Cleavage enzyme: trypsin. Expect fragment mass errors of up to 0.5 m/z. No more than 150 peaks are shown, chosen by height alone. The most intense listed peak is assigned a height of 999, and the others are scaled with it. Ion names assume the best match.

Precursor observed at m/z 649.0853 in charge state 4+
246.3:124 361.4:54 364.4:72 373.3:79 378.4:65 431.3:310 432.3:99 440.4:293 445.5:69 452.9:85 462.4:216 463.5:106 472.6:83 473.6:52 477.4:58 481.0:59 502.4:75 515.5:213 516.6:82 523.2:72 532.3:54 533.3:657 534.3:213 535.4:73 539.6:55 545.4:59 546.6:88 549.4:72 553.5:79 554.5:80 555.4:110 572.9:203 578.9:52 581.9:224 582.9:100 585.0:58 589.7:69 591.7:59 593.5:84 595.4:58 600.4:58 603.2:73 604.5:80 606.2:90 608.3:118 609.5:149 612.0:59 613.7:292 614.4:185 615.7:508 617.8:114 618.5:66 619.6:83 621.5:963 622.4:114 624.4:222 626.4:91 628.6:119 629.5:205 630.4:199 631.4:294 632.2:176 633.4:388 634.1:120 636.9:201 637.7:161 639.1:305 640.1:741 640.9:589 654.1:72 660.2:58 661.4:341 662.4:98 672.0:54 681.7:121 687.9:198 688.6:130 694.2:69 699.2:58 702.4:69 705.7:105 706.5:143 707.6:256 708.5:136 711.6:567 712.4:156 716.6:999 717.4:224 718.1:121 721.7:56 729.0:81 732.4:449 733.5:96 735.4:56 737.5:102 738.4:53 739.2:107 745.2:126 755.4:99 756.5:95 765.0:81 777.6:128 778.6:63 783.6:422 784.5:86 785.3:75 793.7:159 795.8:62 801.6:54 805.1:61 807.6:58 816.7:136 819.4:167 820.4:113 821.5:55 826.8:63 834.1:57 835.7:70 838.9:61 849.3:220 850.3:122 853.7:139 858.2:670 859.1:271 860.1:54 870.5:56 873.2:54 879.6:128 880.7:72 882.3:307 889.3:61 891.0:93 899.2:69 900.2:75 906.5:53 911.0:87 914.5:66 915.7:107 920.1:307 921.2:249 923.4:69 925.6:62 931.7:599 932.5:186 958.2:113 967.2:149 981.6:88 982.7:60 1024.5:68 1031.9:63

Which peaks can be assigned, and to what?
| m/z | ion |
|---|---|
| 246.3 | y2 |
| 462.4 | y4 |
| 533.3 | y5 |
| 661.4 | y6 |
| 732.4 | y7 |
| 920.1 | y17^2 |
| 373.3 | b3 |
| 755.4 | b7 |
| 716.6 | b13^2 |
| 765.0 | b14^2 |
| 793.7 | b15^2 |
| 858.2 | b16^2 |
| 931.7 | b17^2 |
| 621.5 | b17^3 |
| 967.2 | b18^2 |
| 711.6 | b20^3 |
| 783.6 | b22^3 |
| 534.3 | y5 isotope |
| 662.4 | y6 isotope |
| 733.5 | y7 isotope |

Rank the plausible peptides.
- EKDVVALPILHDTPGEM[Oxidation]AQATDVK (very strong)

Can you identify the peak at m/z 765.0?
Ion b14^2 is the peak at m/z 765.0: the first 14 residues (EKDVVALPILHDTP), charge 2+.